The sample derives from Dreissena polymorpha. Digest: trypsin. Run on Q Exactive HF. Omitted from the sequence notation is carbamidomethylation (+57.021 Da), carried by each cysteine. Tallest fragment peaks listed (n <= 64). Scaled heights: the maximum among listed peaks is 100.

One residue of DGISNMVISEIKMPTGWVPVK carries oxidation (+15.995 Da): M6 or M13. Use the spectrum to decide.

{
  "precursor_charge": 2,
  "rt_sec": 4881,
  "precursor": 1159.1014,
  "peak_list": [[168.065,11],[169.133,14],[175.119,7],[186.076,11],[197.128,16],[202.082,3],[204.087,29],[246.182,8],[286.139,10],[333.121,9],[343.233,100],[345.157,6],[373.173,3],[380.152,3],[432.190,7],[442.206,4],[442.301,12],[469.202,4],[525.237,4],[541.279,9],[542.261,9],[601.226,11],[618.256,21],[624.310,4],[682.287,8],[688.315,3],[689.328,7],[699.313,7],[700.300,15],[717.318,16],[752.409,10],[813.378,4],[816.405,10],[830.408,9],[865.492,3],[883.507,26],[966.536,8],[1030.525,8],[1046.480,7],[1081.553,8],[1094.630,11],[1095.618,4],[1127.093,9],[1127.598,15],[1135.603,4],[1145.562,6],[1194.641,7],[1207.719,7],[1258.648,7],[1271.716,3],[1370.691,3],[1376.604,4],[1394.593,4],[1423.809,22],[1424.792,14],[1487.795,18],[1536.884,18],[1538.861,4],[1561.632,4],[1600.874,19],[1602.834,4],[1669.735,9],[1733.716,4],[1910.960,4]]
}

Putting the modification on M13 matches b6 at 618.256, y13 at 1487.795 and y14 at 1600.874; putting it on M6 does not. Answer: M13 (DGISNMVISEIKM(+15.99)PTGWVPVK).

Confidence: confident
Identified fragments: y2 +VK 246.182; y3 +P 343.233; y4 +V 442.301; y8 883.507; y9 +M(+15.99) 1030.525; y11 +IK 1271.716; y13 +SE 1487.795; y14 +I 1600.874; b3 +DGI 286.139; b4 +S 373.173; b6 +NM 618.256; b7 +V 717.318; b8 +I 830.408; b10 +SE 1046.480; y8-H2O 865.492; y9-CH4SO 966.536; y10-CH4SO 1094.630; y11-CH4SO 1207.719; y14-CH4SO 1536.884; b5-H2O 469.202; b6-NH3 601.226; b7-H2O 699.313; b7-NH3 700.300; b8-NH3 813.378; b13-CH4SO 1370.691; b18-CH4SO 1910.960; a7 689.328; p-CH4SO²⁺ 1127.093; internal-VP-CO 169.133; internal-VP 197.128; internal-SN 202.082; internal-SNM 333.121; internal-NMV 345.157; internal-SNMV 432.190; internal-PTGW 442.206; internal-PTGWV 541.279; p-CH4SO²⁺ 13C 1127.598